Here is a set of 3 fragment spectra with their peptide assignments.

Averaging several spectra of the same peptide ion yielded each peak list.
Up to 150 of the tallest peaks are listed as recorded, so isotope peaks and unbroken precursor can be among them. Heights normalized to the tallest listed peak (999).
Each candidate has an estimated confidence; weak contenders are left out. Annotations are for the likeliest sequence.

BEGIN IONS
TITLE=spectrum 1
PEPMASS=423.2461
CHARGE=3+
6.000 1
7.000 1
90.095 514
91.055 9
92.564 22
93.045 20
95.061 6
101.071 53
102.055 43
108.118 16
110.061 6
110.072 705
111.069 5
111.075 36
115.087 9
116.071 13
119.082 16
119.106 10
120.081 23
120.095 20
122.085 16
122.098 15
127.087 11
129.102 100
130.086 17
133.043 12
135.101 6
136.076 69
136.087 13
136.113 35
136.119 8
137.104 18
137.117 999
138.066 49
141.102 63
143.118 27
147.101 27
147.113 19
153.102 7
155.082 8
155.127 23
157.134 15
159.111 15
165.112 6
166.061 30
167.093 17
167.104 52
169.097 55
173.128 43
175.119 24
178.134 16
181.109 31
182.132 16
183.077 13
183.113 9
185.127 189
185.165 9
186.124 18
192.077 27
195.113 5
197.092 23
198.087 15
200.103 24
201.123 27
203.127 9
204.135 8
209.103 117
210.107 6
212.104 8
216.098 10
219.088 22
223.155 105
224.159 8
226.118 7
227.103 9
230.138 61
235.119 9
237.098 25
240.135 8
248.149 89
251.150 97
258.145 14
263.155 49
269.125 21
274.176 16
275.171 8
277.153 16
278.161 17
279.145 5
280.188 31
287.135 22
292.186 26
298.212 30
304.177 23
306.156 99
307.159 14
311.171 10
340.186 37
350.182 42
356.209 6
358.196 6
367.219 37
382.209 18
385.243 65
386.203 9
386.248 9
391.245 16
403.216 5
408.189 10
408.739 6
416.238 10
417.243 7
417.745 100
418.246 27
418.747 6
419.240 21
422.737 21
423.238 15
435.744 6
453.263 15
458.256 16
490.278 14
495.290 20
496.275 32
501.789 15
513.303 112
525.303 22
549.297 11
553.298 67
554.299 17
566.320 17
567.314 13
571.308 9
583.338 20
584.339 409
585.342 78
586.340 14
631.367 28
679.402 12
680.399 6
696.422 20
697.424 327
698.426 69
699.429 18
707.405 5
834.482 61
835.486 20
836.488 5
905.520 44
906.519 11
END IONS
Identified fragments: 185.13 (y1 +R(+10)), 298.21 (y2 +I), 385.24 (y3 +S), 513.30 (y4 +Q), 584.34 (y5 +A), 697.42 (y6 +L), 834.48 (y7 +H), 417.75 (y7^2+), 905.52 (y8 +A), 453.26 (y8^2+), 501.79 (y9^2+ +P), 571.31 (b5), 495.29 (y4-H2O), 496.28 (y4-NH3), 567.31 (y5-NH3), 408.74 (y7-H2O^2+), 248.15 (b2-H2O), 416.24 (b4-H2O), 553.30 (b5-H2O), 277.15 (b5-H2O^2+), 102.06 (a1), 269.13 (int AQS-H2O), 287.14 (int AQS), 306.16 (int PAH), 419.24 (int PAHL), 490.28 (int PAHLA), 101.07 (Imm-Q), 110.07 (Imm-H), 111.08 (Imm-H isotope), 307.16 (int PAH isotope), 386.25 (y3 isotope), 418.25 (y7^2+ isotope), 418.75 (y7^2+ 2nd isotope), 554.30 (b5-H2O isotope), 585.34 (y5 isotope), 586.34 (y5 2nd isotope), 698.43 (y6 isotope), 699.43 (y6 2nd isotope), 835.49 (y7 isotope), 836.49 (y7 2nd isotope), 906.52 (y8 isotope)
Candidate sequences:
#1 EK(+8)PAHLAQSIR(+10) [0.99]
Calculated monoisotopic mass: 1266.7163 Da | Taxon: Escherichia coli | Stretches of unproven order: E1-K2

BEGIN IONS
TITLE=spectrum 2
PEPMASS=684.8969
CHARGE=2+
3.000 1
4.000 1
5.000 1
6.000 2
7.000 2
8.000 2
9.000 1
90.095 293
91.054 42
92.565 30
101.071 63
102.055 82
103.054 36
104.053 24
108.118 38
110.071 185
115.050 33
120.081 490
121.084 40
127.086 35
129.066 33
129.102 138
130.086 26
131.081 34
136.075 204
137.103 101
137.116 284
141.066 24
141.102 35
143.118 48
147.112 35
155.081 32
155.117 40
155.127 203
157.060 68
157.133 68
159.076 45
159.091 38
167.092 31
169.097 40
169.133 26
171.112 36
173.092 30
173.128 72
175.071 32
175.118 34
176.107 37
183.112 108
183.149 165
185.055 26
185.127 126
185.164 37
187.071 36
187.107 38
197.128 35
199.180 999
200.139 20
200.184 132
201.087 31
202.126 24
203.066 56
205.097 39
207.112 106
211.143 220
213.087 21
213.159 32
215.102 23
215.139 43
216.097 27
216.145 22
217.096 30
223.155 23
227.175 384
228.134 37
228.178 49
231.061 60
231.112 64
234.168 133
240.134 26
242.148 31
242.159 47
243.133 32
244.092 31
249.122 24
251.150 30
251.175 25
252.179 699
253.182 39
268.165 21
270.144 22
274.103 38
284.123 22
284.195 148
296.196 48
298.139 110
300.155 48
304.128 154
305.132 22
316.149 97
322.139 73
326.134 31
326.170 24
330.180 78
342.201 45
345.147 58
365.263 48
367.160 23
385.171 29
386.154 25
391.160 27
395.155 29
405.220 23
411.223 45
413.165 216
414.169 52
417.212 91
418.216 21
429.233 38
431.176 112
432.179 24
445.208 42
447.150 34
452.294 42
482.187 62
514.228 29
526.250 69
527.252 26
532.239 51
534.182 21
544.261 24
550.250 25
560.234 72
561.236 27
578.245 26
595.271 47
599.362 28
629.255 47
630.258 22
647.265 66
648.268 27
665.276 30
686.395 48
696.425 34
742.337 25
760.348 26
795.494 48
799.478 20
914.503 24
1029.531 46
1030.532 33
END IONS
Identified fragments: 155.13 (y1 +K(+8)), 252.18 (y2 +P), 365.26 (y3 +I), 452.29 (y4 +S), 599.36 (y5 +F), 799.48 (y7 +LS), 914.50 (y8 +D), 1029.53 (y9 +D), 227.18 (b2 +LL), 137.12 (y1-H2O), 234.17 (y2-H2O), 199.18 (a2), 298.14 (int DLS-H2O), 304.13 (int SFS-H2O), 316.15 (int DLS), 322.14 (int SFS), 342.20 (int LID), 431.18 (int DDLS), 120.08 (Imm-F), 121.08 (Imm-F isotope), 200.18 (a2 isotope), 228.18 (b2 isotope), 253.18 (y2 isotope), 305.13 (int SFS-H2O isotope), 432.18 (int DDLS isotope), 1030.53 (y9 isotope)
Candidate sequences:
#1 LLIDDLSFSIPK(+8) [0.99]
Calculated monoisotopic mass: 1367.7792 Da | Taxon: Escherichia coli | Stretches of unproven order: L6-S7

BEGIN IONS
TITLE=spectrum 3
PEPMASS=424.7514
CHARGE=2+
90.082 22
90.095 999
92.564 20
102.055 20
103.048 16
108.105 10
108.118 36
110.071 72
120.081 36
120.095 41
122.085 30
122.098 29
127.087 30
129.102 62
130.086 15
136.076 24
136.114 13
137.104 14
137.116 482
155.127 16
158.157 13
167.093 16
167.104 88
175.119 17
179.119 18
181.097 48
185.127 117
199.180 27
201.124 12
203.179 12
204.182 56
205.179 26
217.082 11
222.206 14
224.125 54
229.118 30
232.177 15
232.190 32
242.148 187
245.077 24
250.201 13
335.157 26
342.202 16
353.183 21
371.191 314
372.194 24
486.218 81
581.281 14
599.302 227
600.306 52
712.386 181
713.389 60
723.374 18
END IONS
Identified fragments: 185.13 (y1 +R(+10)), 242.15 (y2 +G), 371.19 (y3 +E), 486.22 (y4 +D), 599.30 (y5 +L), 712.39 (y6 +L), 250.20 (b2 +K(+8)L), 353.18 (y3-H2O), 232.19 (b2-H2O), 222.21 (a2), 342.20 (int LLD), 102.06 (Imm-E), 372.19 (y3 isotope), 600.31 (y5 isotope), 713.39 (y6 isotope)
Candidate sequences:
#1 K(+8)LLDEGR(+10) [0.99]
Calculated monoisotopic mass: 847.4882 Da | Stretches of unproven order: none

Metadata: The sample was obtained from Escherichia coli. Dissociation method: HCD.